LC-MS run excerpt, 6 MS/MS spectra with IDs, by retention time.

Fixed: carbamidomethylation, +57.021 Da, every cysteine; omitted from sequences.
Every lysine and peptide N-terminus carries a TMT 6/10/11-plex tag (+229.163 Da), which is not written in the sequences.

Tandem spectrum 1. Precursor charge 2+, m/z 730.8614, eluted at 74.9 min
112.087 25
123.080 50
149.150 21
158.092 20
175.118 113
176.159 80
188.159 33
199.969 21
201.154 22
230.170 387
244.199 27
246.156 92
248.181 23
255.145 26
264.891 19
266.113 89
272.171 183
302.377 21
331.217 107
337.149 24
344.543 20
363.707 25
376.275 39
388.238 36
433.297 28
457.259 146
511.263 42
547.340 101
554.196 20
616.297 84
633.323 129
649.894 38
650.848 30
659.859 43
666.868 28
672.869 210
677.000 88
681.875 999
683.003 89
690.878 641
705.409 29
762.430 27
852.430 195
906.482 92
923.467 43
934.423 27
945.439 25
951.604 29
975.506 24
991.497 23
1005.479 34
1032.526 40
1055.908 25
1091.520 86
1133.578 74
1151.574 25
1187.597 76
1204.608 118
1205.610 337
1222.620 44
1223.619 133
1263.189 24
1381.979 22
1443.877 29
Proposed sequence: TGS[Phospho]SGGGTGGGK
Est. probability: 99%
Mass error: +0.6 ppm
Explained intensity: 35%
Peak labels:
112.087 25 unassigned
123.080 50 unassigned
149.150 21 unassigned
158.092 20 unassigned
175.118 113 unassigned
176.159 80 unassigned
188.159 33 unassigned
199.969 21 unassigned
201.154 22 unassigned
230.170 387 tag ion
244.199 27 unassigned
246.156 92 unassigned
248.181 23 unassigned
255.145 26 unassigned
264.891 19 unassigned
266.113 89 unassigned
272.171 183 unassigned
302.377 21 unassigned
331.217 107 b1
337.149 24 unassigned
344.543 20 unassigned
363.707 25 unassigned
376.275 39 y1
388.238 36 b2
433.297 28 y2
457.259 146 b3-H3PO4
511.263 42 unassigned
547.340 101 y4
554.196 20 unassigned
616.297 84 unassigned
633.323 129 unassigned
649.894 38 unassigned
650.848 30 unassigned
659.859 43 unassigned
666.868 28 unassigned
672.869 210 unassigned
677.000 88 unassigned
681.875 999 prec-H3PO4^2
683.003 89 unassigned
690.878 641 unassigned
705.409 29 y6
762.430 27 y7
852.430 195 unassigned
906.482 92 y9
923.467 43 unassigned
934.423 27 unassigned
945.439 25 unassigned
951.604 29 unassigned
975.506 24 y10-H3PO4
991.497 23 unassigned
1005.479 34 unassigned
1032.526 40 y11-H3PO4
1055.908 25 unassigned
1091.520 86 unassigned
1133.578 74 unassigned
1151.574 25 unassigned
1187.597 76 unassigned
1204.608 118 unassigned
1205.610 337 unassigned
1222.620 44 unassigned
1223.619 133 unassigned
1263.189 24 unassigned
1381.979 22 unassigned
1443.877 29 unassigned

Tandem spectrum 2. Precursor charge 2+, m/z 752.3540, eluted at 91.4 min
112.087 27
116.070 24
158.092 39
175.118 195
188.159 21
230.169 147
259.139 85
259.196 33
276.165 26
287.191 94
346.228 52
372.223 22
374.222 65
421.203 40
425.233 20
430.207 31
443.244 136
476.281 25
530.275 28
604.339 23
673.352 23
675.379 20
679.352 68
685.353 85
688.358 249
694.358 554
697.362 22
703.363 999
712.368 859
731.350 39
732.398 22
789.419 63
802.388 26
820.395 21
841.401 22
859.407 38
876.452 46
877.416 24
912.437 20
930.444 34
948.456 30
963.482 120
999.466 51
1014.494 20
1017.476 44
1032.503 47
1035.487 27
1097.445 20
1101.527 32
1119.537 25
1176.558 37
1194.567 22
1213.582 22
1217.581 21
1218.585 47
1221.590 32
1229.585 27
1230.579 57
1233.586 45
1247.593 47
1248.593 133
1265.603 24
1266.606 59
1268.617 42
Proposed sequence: GSS[Phospho]SSGGAGASLTR
Est. probability: 98%
Mass error: +0.4 ppm
Explained intensity: 47%
Peak labels:
112.087 27 imm R-NH3
116.070 24 unassigned
158.092 39 y1-NH3
175.118 195 y1
188.159 21 unassigned
230.169 147 tag ion
259.139 85 y2-NH3
259.196 33 a1
276.165 26 y2
287.191 94 b1
346.228 52 a2
372.223 22 y3-NH3
374.222 65 b2
421.203 40 unassigned
425.233 20 unassigned
430.207 31 unassigned
443.244 136 b3-H3PO4
476.281 25 y4
530.275 28 b4-H3PO4
604.339 23 y6
673.352 23 unassigned
675.379 20 y7
679.352 68 unassigned
685.353 85 unassigned
688.358 249 unassigned
694.358 554 unassigned
697.362 22 unassigned
703.363 999 prec-H3PO4^2
712.368 859 unassigned
731.350 39 b7-H3PO4
732.398 22 y8
789.419 63 y9
802.388 26 b8-H3PO4
820.395 21 unassigned
841.401 22 unassigned
859.407 38 b9-H3PO4
876.452 46 y10
877.416 24 unassigned
912.437 20 unassigned
930.444 34 b10-H3PO4
948.456 30 unassigned
963.482 120 y11
999.466 51 unassigned
1014.494 20 unassigned
1017.476 44 b11-H3PO4
1032.503 47 y12-H3PO4
1035.487 27 unassigned
1097.445 20 b11-H2O
1101.527 32 unassigned
1119.537 25 y13-H3PO4
1176.558 37 unassigned
1194.567 22 unassigned
1213.582 22 unassigned
1217.581 21 unassigned
1218.585 47 unassigned
1221.590 32 unassigned
1229.585 27 unassigned
1230.579 57 unassigned
1233.586 45 unassigned
1247.593 47 unassigned
1248.593 133 unassigned
1265.603 24 unassigned
1266.606 59 unassigned
1268.617 42 unassigned

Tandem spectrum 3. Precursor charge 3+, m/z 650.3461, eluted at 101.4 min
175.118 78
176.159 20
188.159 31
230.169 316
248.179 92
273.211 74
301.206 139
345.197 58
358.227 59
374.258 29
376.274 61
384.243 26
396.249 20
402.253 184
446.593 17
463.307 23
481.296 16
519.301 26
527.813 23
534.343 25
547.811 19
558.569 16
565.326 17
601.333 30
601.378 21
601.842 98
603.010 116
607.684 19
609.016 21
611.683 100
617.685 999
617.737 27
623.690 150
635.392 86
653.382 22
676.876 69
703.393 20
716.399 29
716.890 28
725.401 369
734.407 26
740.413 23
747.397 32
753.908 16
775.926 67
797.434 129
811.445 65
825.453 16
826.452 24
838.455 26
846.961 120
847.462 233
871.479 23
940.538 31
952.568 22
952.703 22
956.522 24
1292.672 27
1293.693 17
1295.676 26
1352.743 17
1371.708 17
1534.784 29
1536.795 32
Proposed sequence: ATPPGSGPPS[Phospho]RTASK
Est. probability: 98%
Mass error: -1.0 ppm
Explained intensity: 59%
Peak labels:
175.118 78 unassigned
176.159 20 unassigned
188.159 31 unassigned
230.169 316 tag ion
248.179 92 unassigned
273.211 74 a1
301.206 139 b1
345.197 58 unassigned
358.227 59 unassigned
374.258 29 a2
376.274 61 y1
384.243 26 b2-H2O
396.249 20 y5^2
402.253 184 b2
446.593 17 unassigned
463.307 23 y2
481.296 16 b3-H2O
519.301 26 unassigned
527.813 23 y8-H3PO4^2
534.343 25 y3
547.811 19 unassigned
558.569 16 unassigned
565.326 17 unassigned
601.333 30 unassigned
601.378 21 unassigned
601.842 98 unassigned
603.010 116 unassigned
607.684 19 unassigned
609.016 21 unassigned
611.683 100 unassigned
617.685 999 prec-H3PO4^3
617.737 27 unassigned
623.690 150 unassigned
635.392 86 y4
653.382 22 b5
676.876 69 y12-H3PO4^2
703.393 20 unassigned
716.399 29 unassigned
716.890 28 unassigned
725.401 369 y13-H3PO4^2
734.407 26 unassigned
740.413 23 b6
747.397 32 unassigned
753.908 16 unassigned
775.926 67 y14-H3PO4^2
797.434 129 b7
811.445 65 unassigned
825.453 16 unassigned
826.452 24 unassigned
838.455 26 unassigned
846.961 120 unassigned
847.462 233 unassigned
871.479 23 unassigned
940.538 31 unassigned
952.568 22 unassigned
952.703 22 unassigned
956.522 24 unassigned
1292.672 27 unassigned
1293.693 17 unassigned
1295.676 26 unassigned
1352.743 17 y12-H3PO4
1371.708 17 unassigned
1534.784 29 unassigned
1536.795 32 unassigned

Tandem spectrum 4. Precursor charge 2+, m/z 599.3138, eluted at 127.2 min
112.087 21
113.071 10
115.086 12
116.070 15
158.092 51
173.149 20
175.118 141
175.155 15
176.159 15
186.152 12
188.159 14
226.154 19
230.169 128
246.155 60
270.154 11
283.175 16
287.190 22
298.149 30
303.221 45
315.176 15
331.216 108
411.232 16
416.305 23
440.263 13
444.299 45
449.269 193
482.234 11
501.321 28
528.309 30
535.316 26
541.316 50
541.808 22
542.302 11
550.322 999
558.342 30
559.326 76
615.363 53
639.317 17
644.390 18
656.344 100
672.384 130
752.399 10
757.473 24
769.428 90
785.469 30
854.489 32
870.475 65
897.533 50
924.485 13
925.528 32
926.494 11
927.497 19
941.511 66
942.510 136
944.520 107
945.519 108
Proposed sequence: TLGGGGLS[Phospho]AR
Est. probability: 99%
Mass error: +1.1 ppm
Explained intensity: 64%
Peak labels:
112.087 21 imm R-NH3
113.071 10 unassigned
115.086 12 unassigned
116.070 15 unassigned
158.092 51 y1-NH3
173.149 20 unassigned
175.118 141 y1
175.155 15 unassigned
176.159 15 unassigned
186.152 12 unassigned
188.159 14 unassigned
226.154 19 unassigned
230.169 128 tag ion
246.155 60 y2
270.154 11 unassigned
283.175 16 unassigned
287.190 22 unassigned
298.149 30 unassigned
303.221 45 a1
315.176 15 y3-H3PO4
331.216 108 b1
411.232 16 unassigned
416.305 23 a2
440.263 13 unassigned
444.299 45 b2
449.269 193 unassigned
482.234 11 unassigned
501.321 28 b3
528.309 30 unassigned
535.316 26 unassigned
541.316 50 unassigned
541.808 22 unassigned
542.302 11 y6-H3PO4
550.322 999 prec-H3PO4^2
558.342 30 b4
559.326 76 unassigned
615.363 53 b5
639.317 17 unassigned
644.390 18 a6
656.344 100 y8-H3PO4
672.384 130 b6
752.399 10 unassigned
757.473 24 a7
769.428 90 y9-H3PO4
785.469 30 b7
854.489 32 b8-H3PO4
870.475 65 unassigned
897.533 50 unassigned
924.485 13 unassigned
925.528 32 b9-H3PO4
926.494 11 unassigned
927.497 19 unassigned
941.511 66 unassigned
942.510 136 unassigned
944.520 107 unassigned
945.519 108 unassigned

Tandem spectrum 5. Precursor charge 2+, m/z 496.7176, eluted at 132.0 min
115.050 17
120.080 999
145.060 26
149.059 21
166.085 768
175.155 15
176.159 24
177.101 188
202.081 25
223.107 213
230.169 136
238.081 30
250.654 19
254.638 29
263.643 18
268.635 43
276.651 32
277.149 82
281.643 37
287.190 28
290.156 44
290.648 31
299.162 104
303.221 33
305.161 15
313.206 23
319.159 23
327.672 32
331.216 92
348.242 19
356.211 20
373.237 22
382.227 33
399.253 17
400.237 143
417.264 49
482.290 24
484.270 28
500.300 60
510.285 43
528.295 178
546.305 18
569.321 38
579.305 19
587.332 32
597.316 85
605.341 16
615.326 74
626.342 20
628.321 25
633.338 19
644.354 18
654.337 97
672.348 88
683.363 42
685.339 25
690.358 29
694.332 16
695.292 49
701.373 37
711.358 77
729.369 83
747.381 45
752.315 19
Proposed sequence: TS[Phospho]QSGGF
Est. probability: 90%
Also possible: TSQS[Phospho]GGF - 5%
The peaks do not settle the modification site.
Mass error: -0.8 ppm
Explained intensity: 62%
Peak labels (best match):
115.050 17 int(GG)
120.080 999 imm F
145.060 26 int(SG)
149.059 21 unassigned
166.085 768 y1
175.155 15 unassigned
176.159 24 unassigned
177.101 188 unassigned
202.081 25 int(SGG)
223.107 213 y2
230.169 136 tag ion
238.081 30 unassigned
250.654 19 unassigned
254.638 29 unassigned
263.643 18 unassigned
268.635 43 unassigned
276.651 32 unassigned
277.149 82 unassigned
281.643 37 unassigned
287.190 28 unassigned
290.156 44 unassigned
290.648 31 unassigned
299.162 104 unassigned
303.221 33 a1
305.161 15 unassigned
313.206 23 unassigned
319.159 23 unassigned
327.672 32 unassigned
331.216 92 b1
348.242 19 unassigned
356.211 20 unassigned
373.237 22 unassigned
382.227 33 unassigned
399.253 17 unassigned
400.237 143 b2-H3PO4
417.264 49 unassigned
482.290 24 unassigned
484.270 28 unassigned
500.300 60 unassigned
510.285 43 unassigned
528.295 178 b3-H3PO4
546.305 18 unassigned
569.321 38 unassigned
579.305 19 unassigned
587.332 32 unassigned
597.316 85 unassigned
605.341 16 unassigned
615.326 74 b4-H3PO4
626.342 20 unassigned
628.321 25 unassigned
633.338 19 unassigned
644.354 18 unassigned
654.337 97 unassigned
672.348 88 b5-H3PO4
683.363 42 unassigned
685.339 25 unassigned
690.358 29 unassigned
694.332 16 unassigned
695.292 49 b4-H2O
701.373 37 unassigned
711.358 77 unassigned
729.369 83 b6-H3PO4
747.381 45 unassigned
752.315 19 b5-H2O

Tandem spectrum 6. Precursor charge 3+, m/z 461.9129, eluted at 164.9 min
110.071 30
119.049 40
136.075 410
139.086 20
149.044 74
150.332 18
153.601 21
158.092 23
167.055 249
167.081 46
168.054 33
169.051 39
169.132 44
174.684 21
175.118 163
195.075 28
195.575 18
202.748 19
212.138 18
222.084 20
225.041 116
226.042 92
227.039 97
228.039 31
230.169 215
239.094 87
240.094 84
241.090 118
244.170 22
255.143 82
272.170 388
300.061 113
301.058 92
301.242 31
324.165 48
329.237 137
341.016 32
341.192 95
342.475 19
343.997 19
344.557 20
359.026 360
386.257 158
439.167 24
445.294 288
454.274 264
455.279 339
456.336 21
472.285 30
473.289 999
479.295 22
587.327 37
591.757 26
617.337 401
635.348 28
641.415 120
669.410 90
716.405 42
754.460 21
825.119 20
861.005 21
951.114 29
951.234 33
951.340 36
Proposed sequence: VGSPVYLS[Phospho]PR
Est. probability: 99%
Mass error: +0.5 ppm
Explained intensity: 64%
Peak labels:
110.071 30 unassigned
119.049 40 unassigned
136.075 410 imm Y
139.086 20 unassigned
149.044 74 unassigned
150.332 18 unassigned
153.601 21 unassigned
158.092 23 y1-NH3
167.055 249 unassigned
167.081 46 unassigned
168.054 33 unassigned
169.051 39 unassigned
169.132 44 unassigned
174.684 21 unassigned
175.118 163 y1
195.075 28 unassigned
195.575 18 unassigned
202.748 19 unassigned
212.138 18 unassigned
222.084 20 unassigned
225.041 116 unassigned
226.042 92 unassigned
227.039 97 unassigned
228.039 31 unassigned
230.169 215 tag ion
239.094 87 unassigned
240.094 84 unassigned
241.090 118 unassigned
244.170 22 unassigned
255.143 82 y2-NH3
272.170 388 y2
300.061 113 unassigned
301.058 92 unassigned
301.242 31 a1
324.165 48 unassigned
329.237 137 b1
341.016 32 unassigned
341.192 95 y3-H3PO4
342.475 19 unassigned
343.997 19 unassigned
344.557 20 unassigned
359.026 360 unassigned
386.257 158 b2
439.167 24 y3
445.294 288 a3
454.274 264 y4-H3PO4
455.279 339 b3-H2O
456.336 21 unassigned
472.285 30 unassigned
473.289 999 b3
479.295 22 unassigned
587.327 37 unassigned
591.757 26 unassigned
617.337 401 y5-H3PO4
635.348 28 unassigned
641.415 120 a5
669.410 90 b5
716.405 42 y6-H3PO4
754.460 21 unassigned
825.119 20 unassigned
861.005 21 unassigned
951.114 29 unassigned
951.234 33 unassigned
951.340 36 unassigned

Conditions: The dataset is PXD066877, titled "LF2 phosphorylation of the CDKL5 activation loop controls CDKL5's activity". Organism of origin: Chlamydomonas reinhardtii. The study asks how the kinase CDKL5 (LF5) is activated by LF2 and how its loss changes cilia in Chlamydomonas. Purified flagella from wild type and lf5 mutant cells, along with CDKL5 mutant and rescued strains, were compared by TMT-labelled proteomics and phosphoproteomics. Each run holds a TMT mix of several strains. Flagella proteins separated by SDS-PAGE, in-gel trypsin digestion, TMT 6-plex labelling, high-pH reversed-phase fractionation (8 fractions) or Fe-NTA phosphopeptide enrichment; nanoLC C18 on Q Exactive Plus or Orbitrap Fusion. Sample details: method: TMT 6-plex, Q Exactive Plus. The sample was digested using trypsin. The experiment used HCD for fragmentation.